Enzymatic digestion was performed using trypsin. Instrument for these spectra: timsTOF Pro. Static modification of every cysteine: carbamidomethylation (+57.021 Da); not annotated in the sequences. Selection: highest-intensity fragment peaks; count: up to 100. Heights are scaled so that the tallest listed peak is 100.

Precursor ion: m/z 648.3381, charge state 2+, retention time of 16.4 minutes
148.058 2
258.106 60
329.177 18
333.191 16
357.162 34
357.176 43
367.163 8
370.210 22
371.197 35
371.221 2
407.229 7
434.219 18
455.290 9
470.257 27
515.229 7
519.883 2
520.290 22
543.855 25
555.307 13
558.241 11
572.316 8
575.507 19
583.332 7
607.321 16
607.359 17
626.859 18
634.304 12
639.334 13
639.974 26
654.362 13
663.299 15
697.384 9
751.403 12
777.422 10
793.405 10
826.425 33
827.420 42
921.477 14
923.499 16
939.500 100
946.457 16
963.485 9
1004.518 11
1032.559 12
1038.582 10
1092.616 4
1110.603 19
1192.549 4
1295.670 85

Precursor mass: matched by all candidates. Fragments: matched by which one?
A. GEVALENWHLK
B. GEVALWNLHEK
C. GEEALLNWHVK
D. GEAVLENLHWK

D, which is GEAVLENLHWK. How many b and y ions does each candidate match? 7 for A, 5 for B, 1 for C and 11 for D.

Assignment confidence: very strong, 99%
Explained peaks:
b3	258.11
a4	329.18
y2	333.19
b4	357.18
b5	470.26
y9^2	555.31
y4	583.33
precursor-H2O^2	639.33
y5	697.38
b8	826.43
y7-H2O	921.48
y7	939.50
b9-NH3	946.46
b9	963.49
y8	1038.58
precursor	1295.67